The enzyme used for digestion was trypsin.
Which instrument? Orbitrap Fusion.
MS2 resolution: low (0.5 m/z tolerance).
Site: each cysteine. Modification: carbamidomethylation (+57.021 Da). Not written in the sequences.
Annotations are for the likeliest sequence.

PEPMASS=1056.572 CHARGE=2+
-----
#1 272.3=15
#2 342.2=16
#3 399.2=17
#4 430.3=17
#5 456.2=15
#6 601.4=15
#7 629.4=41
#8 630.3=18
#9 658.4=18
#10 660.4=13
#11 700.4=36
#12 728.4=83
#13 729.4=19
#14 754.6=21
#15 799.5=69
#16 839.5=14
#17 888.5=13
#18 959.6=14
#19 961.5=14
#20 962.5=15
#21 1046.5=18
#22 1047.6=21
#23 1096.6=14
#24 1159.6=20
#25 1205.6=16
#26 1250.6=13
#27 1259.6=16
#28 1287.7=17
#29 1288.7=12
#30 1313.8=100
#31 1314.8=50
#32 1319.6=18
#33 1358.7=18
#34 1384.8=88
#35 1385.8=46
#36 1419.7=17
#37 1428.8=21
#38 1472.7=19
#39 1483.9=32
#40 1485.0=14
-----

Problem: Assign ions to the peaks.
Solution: 430.3 (y4) | 754.6 (y8) | 1313.8 (y13) | 1384.8 (y14 +A) | 1483.9 (y15 +V) | 839.5 (y17²⁺ +GH) | 629.4 (b6) | 728.4 (b7 +V) | 799.5 (b8 +A) | 1096.6 (b11 +PEA) | 1259.6 (b12 +Y) | 1358.7 (b13 +V) | 1472.7 (b15 +GG) | 601.4 (a6) | 700.4 (a7) | 1047.6 (precursor-H2O²⁺) | 630.3 (b6 M+1) | 729.4 (b7 M+1) | 1314.8 (y13 M+1) | 1385.8 (y14 M+1) | 1485.0 (y15 M+1)

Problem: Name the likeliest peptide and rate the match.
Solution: GFMVGHVAPEAYVGGPIALVK
Chance of being right: 99%

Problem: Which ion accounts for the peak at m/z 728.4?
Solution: At m/z 728.4 the ion is b7, which denotes the first 7 residues (GFMVGHV), charge 1+.

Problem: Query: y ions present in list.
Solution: y4, y8, y13, y14, y15 and y17.